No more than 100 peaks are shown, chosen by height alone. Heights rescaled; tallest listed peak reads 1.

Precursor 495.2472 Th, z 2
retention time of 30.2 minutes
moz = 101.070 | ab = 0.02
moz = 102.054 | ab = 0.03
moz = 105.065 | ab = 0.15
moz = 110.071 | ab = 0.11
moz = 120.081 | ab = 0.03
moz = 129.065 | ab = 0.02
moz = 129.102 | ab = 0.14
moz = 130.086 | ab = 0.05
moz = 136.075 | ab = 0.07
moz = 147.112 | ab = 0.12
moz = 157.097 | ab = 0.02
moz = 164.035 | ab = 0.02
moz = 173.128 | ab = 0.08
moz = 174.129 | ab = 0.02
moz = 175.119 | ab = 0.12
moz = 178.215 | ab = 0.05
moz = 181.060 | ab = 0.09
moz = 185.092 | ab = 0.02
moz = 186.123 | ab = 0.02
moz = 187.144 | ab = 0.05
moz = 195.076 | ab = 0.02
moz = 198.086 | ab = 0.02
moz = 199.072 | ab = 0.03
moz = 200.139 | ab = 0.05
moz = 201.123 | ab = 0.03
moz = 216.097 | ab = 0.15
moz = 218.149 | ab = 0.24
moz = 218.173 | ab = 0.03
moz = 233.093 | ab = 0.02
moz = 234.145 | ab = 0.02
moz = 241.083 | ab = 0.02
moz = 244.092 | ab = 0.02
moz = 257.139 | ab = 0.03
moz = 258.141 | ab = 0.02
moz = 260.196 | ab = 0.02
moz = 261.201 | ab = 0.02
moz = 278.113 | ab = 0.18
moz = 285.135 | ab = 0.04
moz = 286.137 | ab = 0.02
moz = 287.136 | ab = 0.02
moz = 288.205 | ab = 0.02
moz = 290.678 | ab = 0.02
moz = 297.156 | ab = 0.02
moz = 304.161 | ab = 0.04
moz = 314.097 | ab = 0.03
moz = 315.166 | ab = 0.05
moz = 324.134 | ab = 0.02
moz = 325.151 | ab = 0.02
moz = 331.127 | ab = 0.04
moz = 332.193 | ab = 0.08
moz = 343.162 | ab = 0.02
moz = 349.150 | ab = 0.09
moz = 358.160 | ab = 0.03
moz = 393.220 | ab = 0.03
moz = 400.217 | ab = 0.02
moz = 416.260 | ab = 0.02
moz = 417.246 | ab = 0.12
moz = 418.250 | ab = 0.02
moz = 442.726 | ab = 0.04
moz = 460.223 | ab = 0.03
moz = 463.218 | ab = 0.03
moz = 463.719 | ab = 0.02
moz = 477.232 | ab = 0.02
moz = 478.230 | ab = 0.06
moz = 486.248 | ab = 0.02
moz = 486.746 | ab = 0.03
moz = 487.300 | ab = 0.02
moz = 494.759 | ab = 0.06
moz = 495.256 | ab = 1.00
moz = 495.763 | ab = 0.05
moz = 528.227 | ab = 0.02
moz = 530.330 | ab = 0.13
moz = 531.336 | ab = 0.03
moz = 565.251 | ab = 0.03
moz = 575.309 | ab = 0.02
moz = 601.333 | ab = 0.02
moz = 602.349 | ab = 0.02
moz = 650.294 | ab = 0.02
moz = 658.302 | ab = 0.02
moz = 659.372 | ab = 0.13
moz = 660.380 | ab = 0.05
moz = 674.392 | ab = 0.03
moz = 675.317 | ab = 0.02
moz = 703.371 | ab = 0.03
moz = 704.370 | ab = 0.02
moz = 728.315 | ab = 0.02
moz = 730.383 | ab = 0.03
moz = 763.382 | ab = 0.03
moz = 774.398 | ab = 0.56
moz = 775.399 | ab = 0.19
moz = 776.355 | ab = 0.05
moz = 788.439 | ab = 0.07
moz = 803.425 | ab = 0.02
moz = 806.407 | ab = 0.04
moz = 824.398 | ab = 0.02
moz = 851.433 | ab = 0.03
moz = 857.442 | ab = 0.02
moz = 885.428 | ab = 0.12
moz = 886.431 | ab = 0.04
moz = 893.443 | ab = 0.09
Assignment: SQDEILER
Confidence in the match: near certain
Elemental formula: C40H68N12O17
Theoretical neutral mass: 988.4825 Da
Error: -2.7 ppm
Explained intensity: 32%
Backbone bonds with an ion: 6 of 7
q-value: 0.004
Protein's organism: Homo sapiens
Peptide ends: one end was not made by the enzyme
Residues the ladder does not order: S1-Q2
Ions assigned:
* 101.070 = imm. Q
* 102.054 = imm. E
* 175.119 = y1
* 198.086 = b2-H2O
* 199.072 = b2-NH3
* 216.097 = b2
* 287.136 = y2-NH3
* 304.161 = y2
* 314.097 = b3-NH3
* 331.127 = b3
* 358.160 = int DEI
* 400.217 = y3-NH3
* 417.246 = y3
* 418.250 = y3 iso1
* 442.726 = y7-H2O++
* 530.330 = y4
* 531.336 = y4 iso1
* 659.372 = y5
* 660.380 = y5 iso1
* 774.398 = y6
* 775.399 = y6 iso1
* 885.428 = y7-NH3
* 886.431 = y7-NH3 iso1

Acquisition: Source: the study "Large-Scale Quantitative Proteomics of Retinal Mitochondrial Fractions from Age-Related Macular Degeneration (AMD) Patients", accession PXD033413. The analysed material came from Homo sapiens. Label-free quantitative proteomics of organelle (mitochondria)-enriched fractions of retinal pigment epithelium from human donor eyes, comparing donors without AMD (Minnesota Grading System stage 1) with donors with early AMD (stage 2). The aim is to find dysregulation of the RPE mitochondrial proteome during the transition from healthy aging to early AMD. Recorded for this sample: material: retinal pigment epithelium, organelle-enriched fraction; clinical group: early AMD (Minnesota Grading System stage 2). The sample was digested using trypsin. Acquisition was done on Orbitrap Fusion Lumos.